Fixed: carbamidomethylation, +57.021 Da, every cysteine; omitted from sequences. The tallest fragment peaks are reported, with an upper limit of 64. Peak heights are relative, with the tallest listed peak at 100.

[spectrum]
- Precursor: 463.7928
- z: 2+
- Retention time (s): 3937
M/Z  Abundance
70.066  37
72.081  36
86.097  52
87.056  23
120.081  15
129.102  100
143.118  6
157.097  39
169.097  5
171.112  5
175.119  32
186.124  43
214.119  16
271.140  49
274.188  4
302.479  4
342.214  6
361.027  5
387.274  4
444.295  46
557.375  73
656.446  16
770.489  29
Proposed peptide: GVNVLGLVR
Estimated confidence: 0.80
Lower-ranked matches: GVNVIGLVR 0.15
Mass alone cannot separate the I and L versions.
Precursor neutral mass: 925.571 Da
Explained peaks (top candidate):
| m/z | ion |
|---|---|
| 72.081 | Imm-V |
| 86.097 | Imm-L/I |
| 87.056 | Imm-N |
| 129.102 | a2 |
| 143.118 | internal-LG-CO |
| 157.097 | b2 |
| 171.112 | internal-LG |
| 175.119 | y1 |
| 186.124 | internal-VN-CO |
| 214.119 | internal-VN |
| 271.140 | b3 |
| 274.188 | y2 |
| 387.274 | y3 |
| 444.295 | y4 |
| 557.375 | y5 |
| 656.446 | y6 |
| 770.489 | y7 |

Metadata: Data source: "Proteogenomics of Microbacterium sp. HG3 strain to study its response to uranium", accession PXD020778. The analysed material came from Microbacterium sp. Sample conditions: strain: HG3. Protein digestion was performed with trypsin. Measurements were performed with Q Exactive HF as the instrument.